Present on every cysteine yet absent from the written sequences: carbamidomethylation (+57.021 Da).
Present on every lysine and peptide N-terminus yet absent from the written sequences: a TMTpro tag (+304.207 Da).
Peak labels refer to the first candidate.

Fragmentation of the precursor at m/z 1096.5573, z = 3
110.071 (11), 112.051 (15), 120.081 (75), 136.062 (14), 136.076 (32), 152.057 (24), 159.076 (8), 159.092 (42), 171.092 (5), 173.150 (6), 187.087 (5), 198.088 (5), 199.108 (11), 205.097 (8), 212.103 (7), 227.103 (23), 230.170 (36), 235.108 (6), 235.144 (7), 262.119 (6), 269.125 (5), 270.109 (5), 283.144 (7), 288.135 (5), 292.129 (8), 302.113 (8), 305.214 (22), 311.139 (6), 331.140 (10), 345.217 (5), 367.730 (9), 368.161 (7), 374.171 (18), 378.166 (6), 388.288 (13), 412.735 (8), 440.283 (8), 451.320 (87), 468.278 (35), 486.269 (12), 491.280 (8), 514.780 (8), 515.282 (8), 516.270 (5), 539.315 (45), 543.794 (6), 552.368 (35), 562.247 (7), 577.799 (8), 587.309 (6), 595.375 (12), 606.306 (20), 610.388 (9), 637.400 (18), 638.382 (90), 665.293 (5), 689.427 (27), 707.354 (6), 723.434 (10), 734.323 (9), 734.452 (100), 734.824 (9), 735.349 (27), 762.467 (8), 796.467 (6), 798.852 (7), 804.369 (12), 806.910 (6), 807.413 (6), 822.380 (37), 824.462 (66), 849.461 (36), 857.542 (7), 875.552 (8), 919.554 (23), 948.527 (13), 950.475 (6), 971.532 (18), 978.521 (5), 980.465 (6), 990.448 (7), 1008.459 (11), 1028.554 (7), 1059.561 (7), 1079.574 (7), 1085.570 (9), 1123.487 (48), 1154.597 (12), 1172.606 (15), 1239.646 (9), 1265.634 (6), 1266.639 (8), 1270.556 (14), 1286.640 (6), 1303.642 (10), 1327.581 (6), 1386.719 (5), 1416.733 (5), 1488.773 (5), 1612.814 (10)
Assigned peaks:
- y1 +K, 451.320
- y2 +T, 552.368
- y3 +H, 689.427
- y3²⁺, 345.217
- y4 +C, 849.461
- y5 +V, 948.527
- y7 +YQ, 1239.646
- y8 +F, 1386.719
- y10 +PE, 1612.814
- y10²⁺, 806.910
- b1 +Y, 468.278
- b2 +A, 539.315
- b3 +V, 638.382
- b4 +W, 824.462
- b5 +F, 971.532
- b6 +G, 1028.554
- b7 +G, 1085.570
- b8 +S, 1172.606
- b9 +M, 1303.642
- b10 +L, 1416.733
- y6-NH3, 1059.561
- b8-H2O, 1154.597
- a1, 440.283
- a3, 610.388
- a4, 796.467
- internal AS, 159.076
- internal TP, 199.108
- internal FG, 205.097
- internal PE, 227.103
- internal FGG, 262.119
- internal FY-CO, 283.144
- internal YQ, 292.129
- internal FY, 311.139
- internal PEF, 374.171
- internal PEFYQ, 665.293
- imm(H), 110.071
- imm(F), 120.081
- imm(Y), 136.076
- imm(W), 159.092
- cleaved tag, 305.214
- y10²⁺ iso1, 807.413
Assignment: YAVWFGGSMLASTPEFYQVCHTK - almost certain
Modifications: only the fixed ones
Calculated mass: 3286.6441 Da
Bond coverage: 18 of 22
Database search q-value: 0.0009
Residues whose order the peaks leave open: A11-T13, P14-E15, Y17-Q18
Probably co-isolated: GEDESWDFGTGAGFYVDATEDPWK, 3+, precursor 1096.52. Ions: b2 491.280, b3 606.306, y2 637.400, y3 734.452, b4 735.349, b5 822.380, y5 978.521, b6 1008.459, y6 1079.574, b7 1123.487, y8 1265.634, b8 1270.556, b9 1327.581

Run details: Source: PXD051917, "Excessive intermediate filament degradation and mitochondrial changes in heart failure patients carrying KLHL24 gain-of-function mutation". The material is from Homo sapiens. Peptides were produced with trypsin as the protease. Which instrument and fragmentation? Orbitrap Exploris 480 and HCD.